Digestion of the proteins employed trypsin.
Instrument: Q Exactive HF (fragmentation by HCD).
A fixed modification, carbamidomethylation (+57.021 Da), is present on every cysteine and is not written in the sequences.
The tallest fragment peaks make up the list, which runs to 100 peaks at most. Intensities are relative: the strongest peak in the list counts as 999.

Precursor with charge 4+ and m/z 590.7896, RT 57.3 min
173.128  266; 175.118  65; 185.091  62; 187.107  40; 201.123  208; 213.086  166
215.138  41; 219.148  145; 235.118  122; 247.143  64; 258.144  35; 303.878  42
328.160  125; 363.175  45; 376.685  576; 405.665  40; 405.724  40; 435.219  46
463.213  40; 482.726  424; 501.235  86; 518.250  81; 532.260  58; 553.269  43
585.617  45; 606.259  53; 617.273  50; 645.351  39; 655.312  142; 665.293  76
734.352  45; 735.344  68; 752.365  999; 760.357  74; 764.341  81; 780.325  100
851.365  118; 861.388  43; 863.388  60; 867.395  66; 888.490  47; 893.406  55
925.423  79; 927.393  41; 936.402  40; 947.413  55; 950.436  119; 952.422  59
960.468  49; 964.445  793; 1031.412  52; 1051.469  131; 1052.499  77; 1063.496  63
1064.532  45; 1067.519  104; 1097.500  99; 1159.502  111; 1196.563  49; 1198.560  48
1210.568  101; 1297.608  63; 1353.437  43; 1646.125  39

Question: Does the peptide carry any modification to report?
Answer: No modifications to list.

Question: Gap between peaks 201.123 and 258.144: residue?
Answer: The distance between the peaks is 57.021, which fits the residue mass of glycine (G), 57.021.

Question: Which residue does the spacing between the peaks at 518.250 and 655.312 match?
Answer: It works out to 137.062, which fits histidine (H) (residue mass 137.059).

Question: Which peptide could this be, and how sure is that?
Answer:
  VTGLYKDNCVFVPDPHQNEK (confidence 99%)

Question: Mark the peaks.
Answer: y4 = 518.250, y5 = 655.312, y5++ = 328.160, y6 = 752.365, y6++ = 376.685, y7 = 867.395, y8 = 964.445, y8++ = 482.726, y9++ = 532.260, y10 = 1210.568, y12++ = 735.344, b2 = 201.123, b3 = 258.144, b9 = 1051.469, b11 = 1297.608, y4-NH3 = 501.235, y6-H2O = 734.352, y8-NH3 = 947.413, b6-NH3 = 645.351, a2 = 173.128, internal PD-CO = 185.091, internal PD = 213.086, internal VF-CO = 219.148, internal PH = 235.118, internal VF = 247.143, internal PHQ = 363.175, internal TGLY = 435.219, internal PHQNE = 606.259